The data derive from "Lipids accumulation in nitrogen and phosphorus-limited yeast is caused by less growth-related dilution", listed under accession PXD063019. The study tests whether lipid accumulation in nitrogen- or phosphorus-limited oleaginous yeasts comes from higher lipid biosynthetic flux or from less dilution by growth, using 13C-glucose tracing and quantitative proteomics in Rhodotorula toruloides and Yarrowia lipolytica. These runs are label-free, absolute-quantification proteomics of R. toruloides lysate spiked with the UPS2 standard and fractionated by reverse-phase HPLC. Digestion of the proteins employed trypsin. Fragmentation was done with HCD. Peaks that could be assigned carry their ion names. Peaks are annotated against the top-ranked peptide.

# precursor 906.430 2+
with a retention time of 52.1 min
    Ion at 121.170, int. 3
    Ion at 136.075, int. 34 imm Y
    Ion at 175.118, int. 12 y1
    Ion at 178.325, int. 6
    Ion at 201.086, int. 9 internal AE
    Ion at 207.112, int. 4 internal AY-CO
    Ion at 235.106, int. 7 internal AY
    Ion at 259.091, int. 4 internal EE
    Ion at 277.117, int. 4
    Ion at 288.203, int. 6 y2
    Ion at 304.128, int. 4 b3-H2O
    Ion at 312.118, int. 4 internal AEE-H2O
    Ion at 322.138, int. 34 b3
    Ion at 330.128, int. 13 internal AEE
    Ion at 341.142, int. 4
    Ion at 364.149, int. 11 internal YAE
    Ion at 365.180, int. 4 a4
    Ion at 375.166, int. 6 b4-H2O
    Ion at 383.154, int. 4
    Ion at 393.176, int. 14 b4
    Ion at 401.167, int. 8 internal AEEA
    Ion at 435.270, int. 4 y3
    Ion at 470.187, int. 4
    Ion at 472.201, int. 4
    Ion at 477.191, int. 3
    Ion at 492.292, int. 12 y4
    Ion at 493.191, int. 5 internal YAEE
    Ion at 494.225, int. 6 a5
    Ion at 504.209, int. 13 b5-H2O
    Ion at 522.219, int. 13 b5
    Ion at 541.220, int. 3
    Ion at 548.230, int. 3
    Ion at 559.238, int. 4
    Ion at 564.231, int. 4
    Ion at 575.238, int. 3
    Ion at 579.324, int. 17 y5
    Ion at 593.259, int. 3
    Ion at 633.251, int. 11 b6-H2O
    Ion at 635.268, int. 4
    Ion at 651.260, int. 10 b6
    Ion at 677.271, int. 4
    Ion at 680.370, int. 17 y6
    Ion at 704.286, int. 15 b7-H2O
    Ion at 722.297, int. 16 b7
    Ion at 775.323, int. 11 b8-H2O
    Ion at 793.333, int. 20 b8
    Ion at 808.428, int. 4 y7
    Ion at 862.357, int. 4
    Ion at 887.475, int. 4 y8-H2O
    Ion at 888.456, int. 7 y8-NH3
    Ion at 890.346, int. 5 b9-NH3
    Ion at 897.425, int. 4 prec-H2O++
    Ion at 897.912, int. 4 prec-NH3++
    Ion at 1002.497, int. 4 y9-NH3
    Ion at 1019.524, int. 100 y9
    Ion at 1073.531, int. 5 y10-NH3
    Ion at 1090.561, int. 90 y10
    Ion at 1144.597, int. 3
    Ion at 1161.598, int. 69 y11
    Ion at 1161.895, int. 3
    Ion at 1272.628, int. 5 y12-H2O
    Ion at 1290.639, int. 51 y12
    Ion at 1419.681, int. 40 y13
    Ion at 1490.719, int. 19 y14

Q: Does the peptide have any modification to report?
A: No modifications to list.

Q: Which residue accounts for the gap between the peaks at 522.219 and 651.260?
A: Peak-to-peak difference 129.041; matches glutamate (E), residue mass 129.043.

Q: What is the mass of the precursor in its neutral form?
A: That works out to 1810.845 Da: (m/z − 1.00728) × 2.

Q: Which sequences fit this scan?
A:
#1 SAYAEEAANPQTSGFLR	confident

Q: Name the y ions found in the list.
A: y1, y2, y3, y4, y5, y6, y7, y9, y10, y11, y12, y13 and y14.

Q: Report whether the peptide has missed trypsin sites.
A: Missed sites: 0.

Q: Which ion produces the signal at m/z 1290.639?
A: The ion at m/z 1290.639 is y12, corresponding to the last 12 residues (EAANPQTSGFLR), charge 1+.

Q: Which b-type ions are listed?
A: b3, b4, b5, b6, b7 and b8.